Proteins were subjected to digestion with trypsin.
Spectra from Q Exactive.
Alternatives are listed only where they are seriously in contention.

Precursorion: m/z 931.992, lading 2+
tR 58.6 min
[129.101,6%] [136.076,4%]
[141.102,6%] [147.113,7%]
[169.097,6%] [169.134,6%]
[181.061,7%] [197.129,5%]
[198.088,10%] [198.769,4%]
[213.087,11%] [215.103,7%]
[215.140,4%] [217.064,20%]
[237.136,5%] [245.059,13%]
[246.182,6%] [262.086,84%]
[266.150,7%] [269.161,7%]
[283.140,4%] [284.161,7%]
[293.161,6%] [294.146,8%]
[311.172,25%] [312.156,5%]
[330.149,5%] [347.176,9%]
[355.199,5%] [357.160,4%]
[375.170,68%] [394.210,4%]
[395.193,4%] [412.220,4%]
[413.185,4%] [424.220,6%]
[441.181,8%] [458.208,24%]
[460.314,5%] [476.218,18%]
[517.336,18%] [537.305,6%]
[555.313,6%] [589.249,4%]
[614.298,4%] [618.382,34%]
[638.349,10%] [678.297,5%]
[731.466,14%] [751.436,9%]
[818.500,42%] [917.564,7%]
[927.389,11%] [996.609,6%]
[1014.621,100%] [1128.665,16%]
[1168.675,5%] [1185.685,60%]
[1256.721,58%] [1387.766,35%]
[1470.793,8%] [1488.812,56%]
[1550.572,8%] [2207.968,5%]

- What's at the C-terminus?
  Lysine, i.e. K.

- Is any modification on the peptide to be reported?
  Yes, as follows: oxidation on M1.

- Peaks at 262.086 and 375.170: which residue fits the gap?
  Observed 113.084, residue mass 113.084, matched to leucine or isoleucine (L/I).

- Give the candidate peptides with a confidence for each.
  M[Oxidation]NITMAGNPVSLTGTLVK [0.99]

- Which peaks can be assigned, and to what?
  1014.62 = y10, 262.09 = b2, 375.17 = b3, 1185.69 = y12, 1256.72 = y13, 1488.81 = y15, 818.50 = y8, 1387.77 = y14, 618.38 = y6, 311.17 = b3-CH4SO, 458.21 = b4-H2O, 476.22 = b4, 517.34 = y5, 1128.67 = y11, 731.47 = y7, 245.06 = b2-NH3, 198.09 = b2-CH4SO, 347.18 = a3, 1470.79 = y15-H2O, 266.15 = PVS-H2O internal, 284.16 = PVS internal, 917.56 = y9, 147.11 = y1, 996.61 = y10-H2O, 169.13 = PV-CO internal, 129.10 = y1-H2O, 555.31 = PVSLTG internal, 246.18 = y2, 678.30 = b6, 197.13 = PV internal, 460.31 = y4, 412.22 = b4-CH4SO, 215.14 = IT internal, 589.25 = b5-H2O, 357.16 = b3-H2O, 614.30 = b6-CH4SO

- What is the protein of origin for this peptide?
  Thiol peroxidase (FUT82_11250, A0AAE6IV94, Treponema phagedenis), residues 1 to 18 (other genes whose proteins hold it: 1).

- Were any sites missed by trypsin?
  None.

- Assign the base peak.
  The identity of the m/z 1014.621 peak is y10: the last 10 residues (PVSLTGTLVK), charge 1+.